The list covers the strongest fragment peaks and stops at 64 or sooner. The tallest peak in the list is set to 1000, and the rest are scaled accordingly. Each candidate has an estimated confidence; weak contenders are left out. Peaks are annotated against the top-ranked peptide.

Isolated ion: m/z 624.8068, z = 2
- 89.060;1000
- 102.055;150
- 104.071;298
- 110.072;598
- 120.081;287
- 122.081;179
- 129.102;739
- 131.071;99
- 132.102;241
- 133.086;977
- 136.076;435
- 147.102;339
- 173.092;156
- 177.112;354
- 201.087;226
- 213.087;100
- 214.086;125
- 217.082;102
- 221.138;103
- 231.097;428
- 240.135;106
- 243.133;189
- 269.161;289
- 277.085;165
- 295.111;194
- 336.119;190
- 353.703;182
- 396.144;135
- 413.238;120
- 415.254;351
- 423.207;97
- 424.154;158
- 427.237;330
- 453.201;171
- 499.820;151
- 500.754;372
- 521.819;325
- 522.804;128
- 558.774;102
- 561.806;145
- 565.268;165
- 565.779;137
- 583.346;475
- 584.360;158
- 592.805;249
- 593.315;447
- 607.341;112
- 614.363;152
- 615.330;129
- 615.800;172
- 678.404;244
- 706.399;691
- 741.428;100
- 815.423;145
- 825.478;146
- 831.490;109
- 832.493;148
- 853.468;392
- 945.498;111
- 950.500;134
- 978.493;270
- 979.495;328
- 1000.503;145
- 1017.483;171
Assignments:
- 396.144: y3 +M(+15.99)ET
- 423.207: b3 +REH
- 593.315: b5 +GL
- 706.399: b6 +I
- 353.703: b6++
- 853.468: b7 +F
- 427.237: b7++
- 1000.503: b8 +M(+15.99)
- 500.754: b8++
- 102.055: y1-H2O
- 231.097: y2-H2O
- 678.404: a6
- 825.478: a7
- 592.805: precursor-CH4SO++
- 615.800: precursor-H2O++
- 424.154: int FM(+15.99)E
- 110.072: immonium H
- 120.081: immonium F
Interpretation: REHGLIFM(+15.99)ET
Posterior probability: 99%
Close rivals: -
Mass error: +1.8 ppm; Cleavages seen: 5 of 9; Stretches of unproven order: R1-H3, G4-L5, E9-T10

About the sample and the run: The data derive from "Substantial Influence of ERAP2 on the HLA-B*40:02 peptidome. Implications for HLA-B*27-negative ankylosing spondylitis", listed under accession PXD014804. The sample was prepared from Homo sapiens. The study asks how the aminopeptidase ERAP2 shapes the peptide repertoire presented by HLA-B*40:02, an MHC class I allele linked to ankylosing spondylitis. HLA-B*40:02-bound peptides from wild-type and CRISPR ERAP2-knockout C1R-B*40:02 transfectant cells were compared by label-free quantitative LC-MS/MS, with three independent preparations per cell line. Conditions of this sample: strain: HMy2.C1R transfected with HLA-B*40:02; material: B lymphoblastoid cells; extract: HLA class I-bound peptides (W6/32 immunoaffinity, acid elution). Sample preparation did not include digestion with a protease. Acquisition: HCD on Q Exactive.